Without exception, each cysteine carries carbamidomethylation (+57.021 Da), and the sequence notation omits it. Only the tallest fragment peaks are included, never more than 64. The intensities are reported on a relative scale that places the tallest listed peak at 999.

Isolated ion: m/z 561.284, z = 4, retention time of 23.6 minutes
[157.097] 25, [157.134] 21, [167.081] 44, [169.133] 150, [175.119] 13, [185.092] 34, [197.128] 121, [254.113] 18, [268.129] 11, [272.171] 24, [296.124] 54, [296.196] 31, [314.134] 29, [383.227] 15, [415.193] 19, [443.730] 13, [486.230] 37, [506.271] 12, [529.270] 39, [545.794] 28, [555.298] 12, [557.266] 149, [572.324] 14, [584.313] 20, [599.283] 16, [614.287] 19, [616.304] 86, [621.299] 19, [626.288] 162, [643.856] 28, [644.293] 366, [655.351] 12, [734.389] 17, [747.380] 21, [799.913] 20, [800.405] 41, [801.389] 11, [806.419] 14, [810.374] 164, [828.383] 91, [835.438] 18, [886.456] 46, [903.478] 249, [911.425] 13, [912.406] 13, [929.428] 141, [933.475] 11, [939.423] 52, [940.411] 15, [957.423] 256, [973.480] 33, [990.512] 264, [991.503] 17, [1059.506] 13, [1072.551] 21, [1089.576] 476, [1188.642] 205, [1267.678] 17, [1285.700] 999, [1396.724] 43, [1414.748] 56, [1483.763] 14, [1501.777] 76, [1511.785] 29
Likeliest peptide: REEAASPSEPVVSPYAGSRPR, probability 99%
Elemental formula: C95H152N30O33; Explained intensity: 92%; Backbone bonds with an ion: 15 of 20; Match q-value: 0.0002; Protein match: Uncharacterized protein (SMACR_04858, A0A8S9A0I2); Residues: 194-214; Organism: Sordaria macrospora; Stretches of unproven order: R1-E3, Y15-A16, G17-R19
Fragment ions:
[157.097] 25 <int(SP-CO)>, [157.134] 21 <?>, [167.081] 44 <int(SP-H2O)>, [169.133] 150 <int(PV-CO)>, [175.119] 13 <y1>, [185.092] 34 <int(SP)>, [197.128] 121 <int(PV)>, [254.113] 18 <?>, [268.129] 11 <?>, [272.171] 24 <y2>, [296.124] 54 <int(PSE-H2O)>, [296.196] 31 <int(PVV)>, [314.134] 29 <int(PSE)>, [383.227] 15 <int(PVVS)>, [415.193] 19 <b3>, [443.730] 13 <y8-NH3^2>, [486.230] 37 <b4>, [506.271] 12 <?>, [529.270] 39 <a5>, [545.794] 28 <?>, [555.298] 12 <y5-NH3>, [557.266] 149 <b5>, [572.324] 14 <y5>, [584.313] 20 <?>, [599.283] 16 <?>, [614.287] 19 <?>, [616.304] 86 <a6>, [621.299] 19 <?>, [626.288] 162 <b6-H2O>, [643.856] 28 <?>, [644.293] 366 <b6>, [655.351] 12 <?>, [734.389] 17 <?>, [747.380] 21 <?>, [799.913] 20 <y15^2>, [800.405] 41 <?>, [801.389] 11 <?>, [806.419] 14 <y7>, [810.374] 164 <b8-H2O>, [828.383] 91 <b8>, [835.438] 18 <?>, [886.456] 46 <y8-NH3>, [903.478] 249 <y8>, [911.425] 13 <?>, [912.406] 13 <?>, [929.428] 141 <a9>, [933.475] 11 <?>, [939.423] 52 <b9-H2O>, [940.411] 15 <b9-NH3>, [957.423] 256 <b9>, [973.480] 33 <y9-NH3>, [990.512] 264 <y9>, [991.503] 17 <?>, [1059.506] 13 <?>, [1072.551] 21 <y10-NH3>, [1089.576] 476 <y10>, [1188.642] 205 <y11>, [1267.678] 17 <y12-H2O>, [1285.700] 999 <y12>, [1396.724] 43 <y13-H2O>, [1414.748] 56 <y13>, [1483.763] 14 <y14-H2O>, [1501.777] 76 <y14>, [1511.785] 29 <?>

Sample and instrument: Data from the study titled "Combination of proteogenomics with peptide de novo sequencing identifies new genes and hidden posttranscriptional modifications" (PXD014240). Species sampled: Sordaria macrospora. The digest was prepared with trypsin.